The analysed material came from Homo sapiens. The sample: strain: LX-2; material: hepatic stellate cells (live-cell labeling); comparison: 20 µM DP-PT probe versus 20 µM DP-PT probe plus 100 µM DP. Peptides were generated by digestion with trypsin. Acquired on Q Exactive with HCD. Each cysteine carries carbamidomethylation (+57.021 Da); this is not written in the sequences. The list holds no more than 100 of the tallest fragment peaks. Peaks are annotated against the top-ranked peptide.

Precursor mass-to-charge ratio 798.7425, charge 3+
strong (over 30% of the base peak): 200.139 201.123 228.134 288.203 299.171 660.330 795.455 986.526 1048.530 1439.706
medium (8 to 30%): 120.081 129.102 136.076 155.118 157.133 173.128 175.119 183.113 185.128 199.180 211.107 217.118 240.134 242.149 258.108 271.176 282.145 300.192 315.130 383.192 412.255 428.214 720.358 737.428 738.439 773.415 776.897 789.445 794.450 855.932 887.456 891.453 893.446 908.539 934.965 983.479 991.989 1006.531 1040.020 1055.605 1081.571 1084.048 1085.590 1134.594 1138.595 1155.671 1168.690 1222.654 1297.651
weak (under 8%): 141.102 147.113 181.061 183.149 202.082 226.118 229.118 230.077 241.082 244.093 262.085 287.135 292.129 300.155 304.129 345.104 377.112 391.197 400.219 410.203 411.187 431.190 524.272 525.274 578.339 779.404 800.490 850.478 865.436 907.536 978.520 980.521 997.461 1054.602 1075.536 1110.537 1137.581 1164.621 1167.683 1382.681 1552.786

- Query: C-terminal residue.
  It is arginine (R).

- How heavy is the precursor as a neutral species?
  Computed: 2393.206 Da. Method: (m/z − 1.00728) × 3.

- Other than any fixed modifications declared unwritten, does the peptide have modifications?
  Modifications to report: none.

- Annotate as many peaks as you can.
  175.12 -> y1, 288.20 -> y2, 660.33 -> y6, 773.42 -> y7, 887.46 -> y8, 986.53 -> y9, 1085.59 -> y10, 1222.65 -> y11, 1382.68 -> y12, 1439.71 -> y13, 720.36 -> y13^2, 1552.79 -> y14, 776.90 -> y14^2, 855.93 -> y16^2, 891.45 -> y17^2, 934.97 -> y18^2, 991.99 -> y19^2, 1048.53 -> y20^2, 1084.05 -> y21^2, 228.13 -> b2, 299.17 -> b3, 412.26 -> b4, 983.48 -> y19-NH3^2, 1040.02 -> y20-NH3^2, 1075.54 -> y21-NH3^2, 211.11 -> b2-NH3, 282.15 -> b3-NH3, 200.14 -> a2, 271.18 -> a3, 157.13 -> int LA-CO, 185.13 -> int LA, 201.12 -> int DL-CO, 202.08 -> int NS, 229.12 -> int DL, 242.15 -> int AIG, 258.11 -> int GAE

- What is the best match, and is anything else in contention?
  NLALNSASAIGCHVVNIGAEDLR - near certain, 99%